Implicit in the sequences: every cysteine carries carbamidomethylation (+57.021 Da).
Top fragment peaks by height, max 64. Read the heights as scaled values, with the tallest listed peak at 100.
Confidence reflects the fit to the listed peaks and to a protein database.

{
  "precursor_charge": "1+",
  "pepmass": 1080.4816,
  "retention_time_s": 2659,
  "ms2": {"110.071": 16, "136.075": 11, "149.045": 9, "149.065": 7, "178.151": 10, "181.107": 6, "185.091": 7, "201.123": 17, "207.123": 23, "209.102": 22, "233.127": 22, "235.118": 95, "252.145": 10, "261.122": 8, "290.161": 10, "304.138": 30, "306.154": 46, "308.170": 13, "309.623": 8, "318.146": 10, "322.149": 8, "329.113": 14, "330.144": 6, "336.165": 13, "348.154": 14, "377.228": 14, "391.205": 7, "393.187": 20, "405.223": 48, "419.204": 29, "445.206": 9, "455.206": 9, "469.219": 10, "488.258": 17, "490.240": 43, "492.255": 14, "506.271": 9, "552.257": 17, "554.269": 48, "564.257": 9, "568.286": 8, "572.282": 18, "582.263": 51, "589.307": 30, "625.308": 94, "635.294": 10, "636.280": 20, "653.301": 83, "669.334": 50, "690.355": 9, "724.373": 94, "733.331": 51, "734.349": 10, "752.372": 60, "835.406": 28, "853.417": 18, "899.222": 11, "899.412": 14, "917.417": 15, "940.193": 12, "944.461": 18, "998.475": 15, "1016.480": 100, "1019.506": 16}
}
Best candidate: YPSPHAVM(ox)Y
Confidence in the match: 99%
Modifications: oxidation on M8 | Theoretical neutral mass: 1079.4746 Da | Share of listed intensity explained: 74% | Bonds covered: 8 of 8 | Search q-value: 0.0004 | Protein: Serum response factor (SRF, P11831) | Residues: 409-417 | Neutral mass: 1079.474 Da | Order taken from the database: none
Annotated peaks: 110.071 -> Imm-H | 136.075 -> Imm-Y | 233.127 -> a2 | 261.122 -> b2 | 304.138 -> int. SPH-H2O | 306.154 -> int. PHA | 308.170 -> int. HAV | 318.146 -> int. AVM(ox) | 322.149 -> int. SPH | 329.113 -> y2 | 348.154 -> b3 | 393.187 -> int. SPHA | 405.223 -> int. PHAV | 419.204 -> int. PSPH | 445.206 -> b4 | 455.206 -> int. HAVM(ox) | 490.240 -> int. PSPHA | 552.257 -> int. PHAVM(ox) | 554.269 -> a5 | 564.257 -> b5-H2O | 572.282 -> y5-CH4SO | 582.263 -> b5 | 589.307 -> int. PSPHAV | 625.308 -> a6 | 635.294 -> b6-H2O | 636.280 -> y5 | 653.301 -> b6 | 669.334 -> y6-CH4SO | 724.373 -> a7 | 733.331 -> y6 | 752.372 -> b7 | 835.406 -> b8-CH4SO | 853.417 -> y8-CH4SO | 899.412 -> b8 | 917.417 -> y8 | 1016.480 -> parent-CH4SO

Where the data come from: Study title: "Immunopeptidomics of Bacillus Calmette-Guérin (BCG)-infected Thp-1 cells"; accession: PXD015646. The sample: organism: Homo sapiens infected with Mycobacterium bovis BCG; strain: THP-1; material: macrophage-like cells (PMA-differentiated); treatment: infection with BCG-GFP; extract: HLA class I-bound peptides (W6/32 immunoprecipitation); fraction: pooled odd HPLC fractions. These peptides were analyzed without prior protease digestion. Analysis was carried out on Orbitrap Fusion Lumos.